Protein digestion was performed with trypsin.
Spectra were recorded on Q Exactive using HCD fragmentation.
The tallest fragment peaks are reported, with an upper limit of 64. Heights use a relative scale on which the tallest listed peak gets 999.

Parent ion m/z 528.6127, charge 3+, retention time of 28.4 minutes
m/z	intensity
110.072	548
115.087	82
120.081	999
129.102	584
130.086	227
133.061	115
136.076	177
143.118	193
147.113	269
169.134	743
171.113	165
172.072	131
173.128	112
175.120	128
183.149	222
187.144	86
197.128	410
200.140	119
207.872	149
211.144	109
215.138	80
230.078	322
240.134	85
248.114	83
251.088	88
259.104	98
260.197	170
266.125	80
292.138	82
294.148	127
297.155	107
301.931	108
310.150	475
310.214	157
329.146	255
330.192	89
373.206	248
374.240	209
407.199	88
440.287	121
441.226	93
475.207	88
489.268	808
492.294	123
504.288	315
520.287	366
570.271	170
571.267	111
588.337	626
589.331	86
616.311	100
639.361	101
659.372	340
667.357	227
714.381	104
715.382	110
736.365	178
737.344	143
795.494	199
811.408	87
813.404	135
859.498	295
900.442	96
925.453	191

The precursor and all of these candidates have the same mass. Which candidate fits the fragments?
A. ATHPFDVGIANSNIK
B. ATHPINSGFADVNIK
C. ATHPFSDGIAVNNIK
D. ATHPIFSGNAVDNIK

Result: D, ATHPIFSGNAVDNIK.

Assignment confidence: 99%
Peak labels: 147.113: y1, 260.197: y2, 374.240: y3, 489.268: y4, 588.337: y5, 659.372: y6, 330.192: y6²⁺, 310.150: b3, 407.199: b4, 520.287: b5, 667.357: b6, 811.408: b8, 925.453: b9, 129.102: y1-H2O, 130.086: y1-NH3, 813.404: y8-NH3, 900.442: y9-NH3, 292.138: b3-H2O, 492.294: a5, 639.361: a6, 143.118: internal AV-CO, 171.113: internal AV, 172.072: internal GN, 183.149: internal PI-CO, 211.144: internal PI, 230.078: internal DN, 259.104: internal SGN, 329.146: internal VDN, 616.311: internal PIFSGN, 110.072: imm. H, 120.081: imm. F